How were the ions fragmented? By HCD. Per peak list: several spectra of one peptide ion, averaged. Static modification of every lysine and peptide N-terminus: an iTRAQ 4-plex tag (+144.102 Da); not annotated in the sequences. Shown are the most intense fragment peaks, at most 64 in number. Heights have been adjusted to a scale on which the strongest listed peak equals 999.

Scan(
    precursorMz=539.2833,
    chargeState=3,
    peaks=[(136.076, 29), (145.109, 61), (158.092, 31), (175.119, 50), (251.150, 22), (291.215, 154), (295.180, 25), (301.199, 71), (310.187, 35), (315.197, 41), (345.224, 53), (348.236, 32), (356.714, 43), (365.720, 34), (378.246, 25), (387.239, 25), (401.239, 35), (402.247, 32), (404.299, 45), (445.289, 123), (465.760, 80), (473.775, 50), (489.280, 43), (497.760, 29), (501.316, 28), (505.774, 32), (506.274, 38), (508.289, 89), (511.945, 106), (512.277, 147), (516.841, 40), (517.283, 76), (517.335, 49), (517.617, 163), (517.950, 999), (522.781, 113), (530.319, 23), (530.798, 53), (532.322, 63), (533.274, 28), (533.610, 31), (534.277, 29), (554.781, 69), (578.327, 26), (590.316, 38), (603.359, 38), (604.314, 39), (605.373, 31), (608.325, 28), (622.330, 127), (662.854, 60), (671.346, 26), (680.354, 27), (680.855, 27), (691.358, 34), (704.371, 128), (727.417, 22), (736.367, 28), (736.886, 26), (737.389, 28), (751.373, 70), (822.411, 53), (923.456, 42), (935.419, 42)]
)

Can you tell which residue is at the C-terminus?
Arginine, i.e. R.

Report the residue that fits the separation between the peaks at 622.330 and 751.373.
The residue mass of glutamate (E) is 129.043, which matches the gap of 129.043.

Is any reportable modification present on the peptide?
Yes, the peptide carries oxidation on M1.

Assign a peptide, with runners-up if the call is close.
#1 M(ox)KETAENYLGR [0.99]

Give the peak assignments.
Imm-Y	136.076
tag ion	145.109
y1-NH3	158.092
y1	175.119
y3	345.224
b6++	497.760
y4	508.289
prec-CH4SO+++	517.950
prec-NH3+++	533.610
b7++	554.781
y5	622.330
y10++	662.854
y6	751.373
y7	822.411
y8	923.456

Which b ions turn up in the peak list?
b6 and b7.

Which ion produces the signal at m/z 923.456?
mz=923.456; ion=y8; description=the last 8 residues (TAENYLGR), charge 1+

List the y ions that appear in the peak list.
y1, y3, y4, y5, y6, y7, y8 and y10.